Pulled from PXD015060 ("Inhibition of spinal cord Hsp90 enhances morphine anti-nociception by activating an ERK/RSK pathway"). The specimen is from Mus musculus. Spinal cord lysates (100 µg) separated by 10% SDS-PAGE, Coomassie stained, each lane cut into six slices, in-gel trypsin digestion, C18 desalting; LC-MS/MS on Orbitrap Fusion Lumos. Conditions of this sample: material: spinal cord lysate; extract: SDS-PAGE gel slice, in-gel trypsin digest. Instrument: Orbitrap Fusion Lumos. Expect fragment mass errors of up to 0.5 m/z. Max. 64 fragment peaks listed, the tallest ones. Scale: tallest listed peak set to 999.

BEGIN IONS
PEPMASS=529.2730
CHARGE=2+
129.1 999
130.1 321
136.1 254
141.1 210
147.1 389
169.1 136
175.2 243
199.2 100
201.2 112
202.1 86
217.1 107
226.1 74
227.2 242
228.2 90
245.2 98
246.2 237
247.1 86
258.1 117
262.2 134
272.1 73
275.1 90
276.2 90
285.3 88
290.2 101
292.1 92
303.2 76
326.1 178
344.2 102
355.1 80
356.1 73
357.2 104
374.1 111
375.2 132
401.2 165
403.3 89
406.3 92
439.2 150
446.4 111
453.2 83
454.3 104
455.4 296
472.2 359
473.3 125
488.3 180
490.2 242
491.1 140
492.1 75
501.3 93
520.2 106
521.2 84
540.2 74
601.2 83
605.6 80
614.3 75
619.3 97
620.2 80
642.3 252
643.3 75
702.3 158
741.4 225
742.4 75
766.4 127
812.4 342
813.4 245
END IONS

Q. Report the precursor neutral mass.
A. 1056.531 Da, found by subtracting 1.00728 from the m/z and multiplying the difference by 2.

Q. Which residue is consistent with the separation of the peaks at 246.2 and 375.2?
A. For a gap of 129.0, the match is glutamate (E), with residue mass 129.0.

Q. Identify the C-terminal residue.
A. K, lysine.

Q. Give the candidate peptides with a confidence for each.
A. {"YKM[+15.9949]FPEVK": "confident, 99%"}

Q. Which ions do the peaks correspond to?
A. {"y1": 147.1, "y2": 246.2, "y3": 375.2, "y4": 472.2, "y5": 619.3, "y6": 766.4, "b2": 292.1, "b3": 439.2, "b6": 812.4, "y1-H2O": 129.1, "b2-NH3": 275.1, "precursor-H2O^2": 520.2, "y4 13C": 473.3}